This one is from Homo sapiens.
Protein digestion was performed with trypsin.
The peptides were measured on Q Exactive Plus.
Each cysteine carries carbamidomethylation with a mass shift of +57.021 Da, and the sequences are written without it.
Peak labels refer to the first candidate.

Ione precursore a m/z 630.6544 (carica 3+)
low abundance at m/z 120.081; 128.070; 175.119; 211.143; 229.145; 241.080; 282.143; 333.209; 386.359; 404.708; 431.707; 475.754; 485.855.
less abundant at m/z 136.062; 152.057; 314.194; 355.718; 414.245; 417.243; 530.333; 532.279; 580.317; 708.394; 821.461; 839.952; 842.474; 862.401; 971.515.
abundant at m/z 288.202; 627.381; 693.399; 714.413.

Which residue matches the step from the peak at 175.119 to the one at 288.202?
Gap 113.083: leucine or isoleucine (L/I), residue mass 113.084.

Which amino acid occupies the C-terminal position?
R (arginine).

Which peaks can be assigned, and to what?
y1 175.119, internal PL 211.143, y2 288.202, y5²⁺ 314.194, b4 414.245, y3 417.243, b9-H3PO4²⁺ 475.754, y4 530.333, b6-H3PO4 580.317, y5 627.381, b7-H3PO4 693.399, y6 714.413, b8-H3PO4 821.461, y15-H3PO4²⁺ 839.952, y7 842.474, y8 971.515

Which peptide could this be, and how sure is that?
LGSRPS[+79.9663]LQEQSPLELR
ID confidence: 90%
Close rivals: LGS[+79.9663]RPSLQEQSPLELR - 10%
Too few site-determining ions to place the modification firmly.

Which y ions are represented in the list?
y1, y2, y3, y4, y5, y6, y7 and y8.

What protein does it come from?
Xin actin-binding repeat-containing protein 1 (XIRP1, Q702N8), residues 203 to 218.